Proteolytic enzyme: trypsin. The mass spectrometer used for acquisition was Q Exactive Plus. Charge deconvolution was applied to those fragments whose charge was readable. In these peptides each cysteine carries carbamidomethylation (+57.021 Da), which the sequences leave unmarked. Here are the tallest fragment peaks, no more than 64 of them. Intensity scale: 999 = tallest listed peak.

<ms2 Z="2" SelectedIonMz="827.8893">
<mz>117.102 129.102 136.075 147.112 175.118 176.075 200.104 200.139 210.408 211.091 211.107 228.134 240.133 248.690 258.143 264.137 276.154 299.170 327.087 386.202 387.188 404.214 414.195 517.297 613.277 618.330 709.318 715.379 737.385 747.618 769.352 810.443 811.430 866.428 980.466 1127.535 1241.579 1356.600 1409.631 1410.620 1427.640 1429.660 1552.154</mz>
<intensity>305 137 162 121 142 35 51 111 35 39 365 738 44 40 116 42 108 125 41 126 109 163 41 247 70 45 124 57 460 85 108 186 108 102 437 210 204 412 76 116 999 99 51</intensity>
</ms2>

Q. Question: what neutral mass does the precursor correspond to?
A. 1653.764 Da; that is (m/z − 1.00728) times 2.

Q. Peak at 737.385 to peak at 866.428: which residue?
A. The separation is 129.043, consistent with glutamate (E) at residue mass 129.043.

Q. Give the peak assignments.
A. 147.112 (y1 +K); 276.154 (y2 +E); 404.214 (y3 +Q); 517.297 (y4 +I); 737.385 (y6 +GY); 866.428 (y7 +E); 980.466 (y8 +N); 1127.535 (y9 +F); 1241.579 (y10 +N); 1356.600 (y11 +D); 1427.640 (y12 +A); 228.134 (b2 +VQ); 299.170 (b3 +A); 414.195 (b4 +D); 129.102 (y1-H2O); 258.143 (y2-H2O); 386.202 (y3-H2O); 387.188 (y3-NH3); 1409.631 (y12-H2O); 1410.620 (y12-NH3); 769.352 (y13-H2O++); 211.107 (b2-NH3); 200.139 (a2); 200.104 (internal QA); 136.075 (imm Y)

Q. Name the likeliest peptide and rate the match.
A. VQADNFNEGYIQEK
Assignment confidence: confident, 99%
Could also be: none

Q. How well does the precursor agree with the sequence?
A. We calculate m/z 827.8890, so the error is +0.4 ppm.

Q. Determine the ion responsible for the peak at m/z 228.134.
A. You are looking at b2 at m/z 228.134, which corresponds to the first 2 residues (VQ), charge 1+.